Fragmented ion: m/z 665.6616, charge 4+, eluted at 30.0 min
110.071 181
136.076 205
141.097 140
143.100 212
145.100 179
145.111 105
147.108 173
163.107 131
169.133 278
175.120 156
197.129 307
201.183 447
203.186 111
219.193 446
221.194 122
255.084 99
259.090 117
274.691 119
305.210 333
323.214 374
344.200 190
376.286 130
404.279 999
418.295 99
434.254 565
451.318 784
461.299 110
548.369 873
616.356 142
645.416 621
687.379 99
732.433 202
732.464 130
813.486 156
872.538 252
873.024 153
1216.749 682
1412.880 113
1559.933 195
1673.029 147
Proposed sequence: (itraq8)-VPDAPK(itraq8)PVFLAIASPPK(itraq8)
Conf.: 0.99
Chemical formula: C105[13C]21H207N28[15N]3O30; Bonds covered: 11 of 16; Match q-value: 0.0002; Observed mass: 2658.617 Da
Annotation:
451.318	y1 +K(itraq8)
548.369	y2 +P
274.691	y2^2
645.416	y3 +P
323.214	y3^2
732.464	y4 +S
404.279	b1 +(itraq8)-V
616.356	b3 +PD
1216.749	b6 +APK(itraq8)
1412.880	b8 +PV
1559.933	b9 +F
1673.029	b10 +L
872.538	b11^2 +A
376.286	a1
169.133	internal-PV-CO
197.129	internal-PV
305.210	cleaved tag

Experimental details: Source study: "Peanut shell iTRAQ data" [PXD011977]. Sample: Arachis hypogaea. Sample conditions: run type: fraction series; material: shell; extract: high-pH reversed-phase peptide fraction; itraq channels: mixed treatment conditions. Digestion was done with trypsin. The instrument used was TripleTOF 5600.